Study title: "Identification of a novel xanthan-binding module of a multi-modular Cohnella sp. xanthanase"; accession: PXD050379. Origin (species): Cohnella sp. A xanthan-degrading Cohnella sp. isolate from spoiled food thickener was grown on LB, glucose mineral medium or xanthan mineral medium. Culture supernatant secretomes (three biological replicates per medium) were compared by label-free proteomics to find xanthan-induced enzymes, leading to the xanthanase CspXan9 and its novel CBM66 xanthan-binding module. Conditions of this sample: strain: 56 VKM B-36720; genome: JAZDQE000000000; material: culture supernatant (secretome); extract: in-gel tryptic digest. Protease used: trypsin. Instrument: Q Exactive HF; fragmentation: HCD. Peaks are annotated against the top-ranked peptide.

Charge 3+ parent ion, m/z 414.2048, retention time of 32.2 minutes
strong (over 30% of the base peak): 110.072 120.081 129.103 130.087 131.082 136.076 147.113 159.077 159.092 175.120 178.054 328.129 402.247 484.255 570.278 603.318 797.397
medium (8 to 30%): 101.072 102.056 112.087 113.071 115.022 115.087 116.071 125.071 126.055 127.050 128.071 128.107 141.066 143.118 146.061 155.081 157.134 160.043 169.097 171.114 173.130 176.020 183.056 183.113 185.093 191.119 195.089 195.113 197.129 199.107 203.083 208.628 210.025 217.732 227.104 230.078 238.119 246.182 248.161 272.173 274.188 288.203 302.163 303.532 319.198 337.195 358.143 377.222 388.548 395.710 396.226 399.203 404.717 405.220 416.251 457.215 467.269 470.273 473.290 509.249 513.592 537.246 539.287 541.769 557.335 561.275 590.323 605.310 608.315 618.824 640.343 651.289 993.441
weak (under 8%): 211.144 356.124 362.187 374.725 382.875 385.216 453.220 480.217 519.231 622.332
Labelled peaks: 147.113: y1, 246.182: y2, 377.222: y3, 603.318: y5, 302.163: y5(2+), 797.397: y7, 399.203: y7(2+), 484.255: y9(2+), 541.769: y10(2+), 570.278: y11(2+), 159.077: b2, 129.103: y1-H2O, 130.087: y1-NH3, 561.275: y11-H2O(2+), 141.066: b2-H2O, 131.082: a2, 230.078: GDG internal, 358.143: PEM internal, 457.215: PEMV internal, 102.056: immonium E, 110.072: immonium H
Plausible peptides: {"TGDGLGHPEMVK": "confident, 99%"}
Chemical formula: C52H85N15O18S; Theoretical neutral mass: 1239.5918 Da; Share of listed intensity explained: 38%; Cleavages seen: 8 of 11; Measured neutral mass: 1239.593 Da; Order taken from the database: G4-L5, G6-H7, P8-E9